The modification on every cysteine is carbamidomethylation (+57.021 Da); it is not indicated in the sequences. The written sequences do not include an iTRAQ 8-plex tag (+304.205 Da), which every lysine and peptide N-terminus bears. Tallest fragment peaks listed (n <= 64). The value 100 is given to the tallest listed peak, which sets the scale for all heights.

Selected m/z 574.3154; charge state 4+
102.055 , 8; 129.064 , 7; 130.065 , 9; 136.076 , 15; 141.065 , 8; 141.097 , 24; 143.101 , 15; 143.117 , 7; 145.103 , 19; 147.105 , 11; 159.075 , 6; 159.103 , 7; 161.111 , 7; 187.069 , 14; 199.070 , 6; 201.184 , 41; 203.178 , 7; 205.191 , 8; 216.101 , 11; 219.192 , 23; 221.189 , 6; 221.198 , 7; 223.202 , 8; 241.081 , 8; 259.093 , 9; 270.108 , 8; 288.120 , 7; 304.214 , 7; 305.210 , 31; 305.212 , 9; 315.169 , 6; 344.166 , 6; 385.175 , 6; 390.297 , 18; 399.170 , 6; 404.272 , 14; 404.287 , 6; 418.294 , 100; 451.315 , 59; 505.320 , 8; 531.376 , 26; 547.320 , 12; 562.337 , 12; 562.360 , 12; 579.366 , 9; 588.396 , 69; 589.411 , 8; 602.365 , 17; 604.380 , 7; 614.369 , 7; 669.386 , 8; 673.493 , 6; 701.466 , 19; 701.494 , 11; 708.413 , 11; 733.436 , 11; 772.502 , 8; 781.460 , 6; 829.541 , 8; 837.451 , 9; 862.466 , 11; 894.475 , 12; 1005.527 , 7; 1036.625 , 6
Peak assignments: E immonium at 102.055; int AG at 129.064; int GE-CO at 159.075; int GE at 187.069; int EE-H2O at 241.081; int EE at 259.093; int GET-H2O at 270.108; int GET at 288.120; whole tag at 305.210; a1+ at 390.297; b1+ at 418.294; y1+ at 451.315; b2+ at 531.376; y2-NH3+ at 562.337; y2+ at 579.366; b3+ at 588.396; a4+ at 673.493; b4+ at 701.494; y3+ at 708.413; b5+ at 772.502; b6+ at 829.541; y4+ at 837.451; y5+ at 894.475
Possible identities:
1) LIGLAGETNVQGEEQK	very likely
2) LLGLAGETNVQGEEQK	long shot
Elemental formula: C85[13C]14H168N26[15N]2O33 | Calculated monoisotopic mass: 2293.2739 Da | Mass error: -18.0 ppm | Backbone bonds with an ion: 11 of 15 | Order not shown by the fragments: E7-Q11

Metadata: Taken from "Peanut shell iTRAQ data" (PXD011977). The biological material was derived from Arachis hypogaea. Sample details: run type: fraction series; material: shell; extract: high-pH reversed-phase peptide fraction; itraq channels: mixed treatment conditions. Cleaved with trypsin. Spectra were acquired on TripleTOF 5600.